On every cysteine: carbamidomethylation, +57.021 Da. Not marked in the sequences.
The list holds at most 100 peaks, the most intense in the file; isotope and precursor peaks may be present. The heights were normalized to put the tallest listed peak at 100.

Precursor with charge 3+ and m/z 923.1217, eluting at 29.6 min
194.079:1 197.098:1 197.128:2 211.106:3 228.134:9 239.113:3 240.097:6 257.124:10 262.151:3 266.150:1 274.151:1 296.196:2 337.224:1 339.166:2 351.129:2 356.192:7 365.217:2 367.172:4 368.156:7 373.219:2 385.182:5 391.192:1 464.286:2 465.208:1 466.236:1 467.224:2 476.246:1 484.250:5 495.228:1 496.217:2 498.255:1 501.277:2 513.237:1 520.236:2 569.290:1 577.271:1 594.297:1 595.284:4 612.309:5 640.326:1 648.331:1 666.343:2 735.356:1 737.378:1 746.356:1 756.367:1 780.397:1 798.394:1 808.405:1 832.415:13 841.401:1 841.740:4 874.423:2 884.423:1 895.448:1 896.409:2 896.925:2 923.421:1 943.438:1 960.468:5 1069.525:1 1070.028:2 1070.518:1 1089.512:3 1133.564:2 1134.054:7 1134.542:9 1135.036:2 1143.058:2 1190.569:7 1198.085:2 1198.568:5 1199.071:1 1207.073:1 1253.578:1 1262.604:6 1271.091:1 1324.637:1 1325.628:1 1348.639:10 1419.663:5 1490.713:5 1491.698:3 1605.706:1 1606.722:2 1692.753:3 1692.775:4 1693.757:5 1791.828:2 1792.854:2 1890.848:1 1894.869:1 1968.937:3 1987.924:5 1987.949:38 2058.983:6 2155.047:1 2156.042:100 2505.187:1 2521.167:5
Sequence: VQQQQPAPVVSDAASATEQPSKEESR
Certainty: near certain
Elemental formula: C114H187N35O45; Calculated mass: 2766.3420 Da; Precursor error: +0.4 ppm; Matched intensity: 71%; Bonds covered: 21 of 25; Source protein: Putative zinc-finger domain-containing protein (SMACR_01242, A0A8S8ZDA1); Protein positions: 431-456; Order not shown by the fragments: V1-Q2, P8-V9, S15-A16, S25-R26
Ion assignments: int(PV) 197.128, b2-NH3 211.106, b2 228.134, int(QQ) 257.124, y2 262.151, int(PAP) 266.150, int(PVV) 296.196, b3-NH3 339.166, b3 356.192, int(PAPV) 365.217, int(QQQ) 385.182, y3 391.192, int(PAPVV) 464.286, b4-H2O 466.236, b4-NH3 467.224, b4 484.250, int(PVVSD) 498.255, int(QQQQ) 513.237, y4 520.236, int(PVVSDA) 569.290, b5-H2O 594.297, b5-NH3 595.284, b5 612.309, y5 648.331, y6 735.356, b7 780.397, y7 832.415, y17(2+) 896.409, y8-NH3 943.438, y8 960.468, y21-H2O(2+) 1069.525, y21-NH3(2+) 1070.028, y9 1089.512, y22-H2O(2+) 1133.564, y22-NH3(2+) 1134.054, y10 1190.569, y23-NH3(2+) 1198.085, y12 1348.639, y13 1419.663, y14 1490.713, y15 1605.706, y15 13C 1606.722, y16 1692.775, y17 1791.828, y19 1987.949, y20 2058.983, y21 2156.042

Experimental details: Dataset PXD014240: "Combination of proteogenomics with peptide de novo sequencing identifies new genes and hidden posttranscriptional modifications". Organism: Sordaria macrospora. Recorded for this sample: strain: R19027 (wild type); genotype: wild type; genome: PRJNA391581; material: mycelium; time: 7 days; medium: BMM liquid medium; method: trypsin digestion, pH 8. Cleaved with trypsin.